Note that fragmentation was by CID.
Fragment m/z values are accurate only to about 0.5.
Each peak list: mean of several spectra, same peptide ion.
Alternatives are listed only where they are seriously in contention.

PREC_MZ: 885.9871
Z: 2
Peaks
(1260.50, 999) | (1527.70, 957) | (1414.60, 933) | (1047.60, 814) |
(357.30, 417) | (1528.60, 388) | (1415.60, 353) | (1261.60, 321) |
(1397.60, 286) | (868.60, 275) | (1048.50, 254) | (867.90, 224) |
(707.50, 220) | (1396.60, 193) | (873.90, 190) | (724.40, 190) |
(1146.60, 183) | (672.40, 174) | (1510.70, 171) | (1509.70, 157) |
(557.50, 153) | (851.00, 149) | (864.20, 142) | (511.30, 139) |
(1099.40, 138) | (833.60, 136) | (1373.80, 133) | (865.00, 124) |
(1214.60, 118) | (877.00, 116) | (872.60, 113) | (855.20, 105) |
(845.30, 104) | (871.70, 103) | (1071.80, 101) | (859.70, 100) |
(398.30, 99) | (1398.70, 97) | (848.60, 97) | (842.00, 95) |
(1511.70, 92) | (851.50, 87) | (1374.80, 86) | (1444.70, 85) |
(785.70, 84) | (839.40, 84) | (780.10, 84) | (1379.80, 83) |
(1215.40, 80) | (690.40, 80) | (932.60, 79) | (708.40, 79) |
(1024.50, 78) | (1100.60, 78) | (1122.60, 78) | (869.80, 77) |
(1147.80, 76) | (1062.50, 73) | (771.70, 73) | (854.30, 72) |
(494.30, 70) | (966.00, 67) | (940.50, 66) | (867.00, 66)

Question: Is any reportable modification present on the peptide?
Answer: Yes, the peptide carries oxidation on M9.

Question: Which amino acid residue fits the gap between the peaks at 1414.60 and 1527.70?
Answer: The two peaks differ by 113.10; this matches leucine or isoleucine (L/I), residue mass 113.08.

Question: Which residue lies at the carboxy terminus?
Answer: Lysine (K).

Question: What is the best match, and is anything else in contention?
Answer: VLNAINVDM[+15.9949]IDSILPK, 99%

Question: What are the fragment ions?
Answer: y3 (357.30) | b4 (398.30) | b5-NH3 (494.30) | b5 (511.30) | y5 (557.50) | y6 (672.40) | b7-NH3 (707.50) | b7-NH3+i (708.40) | b7 (724.40) | y14^2 (780.10) | y7 (785.70) | b8 (839.40) | precursor-H2O^2 (877.00) | y8 (932.60) | y9 (1047.60) | y9+i (1048.50) | b10 (1099.40) | b10+i (1100.60) | y10 (1146.60) | b11 (1214.60) | b11+i (1215.40) | y11 (1260.50) | y11+i (1261.60) | y12 (1373.80) | y12+i (1374.80) | b13-H2O (1396.60) | b13-NH3 (1397.60) | b13-NH3+i (1398.70) | b13 (1414.60) | b13+i (1415.60) | y13 (1444.70) | b14-H2O (1509.70) | b14-NH3 (1510.70) | b14-NH3+i (1511.70) | b14 (1527.70) | b14+i (1528.60)

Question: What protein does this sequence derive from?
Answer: Small ribosomal subunit protein mS47 (snr1, O74802), residues 76 to 91.

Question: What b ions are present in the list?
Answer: b4, b5, b7, b8, b10, b11, b13 and b14.

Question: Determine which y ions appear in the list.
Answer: y3, y5, y6, y7, y8, y9, y10, y11, y12, y13 and y14.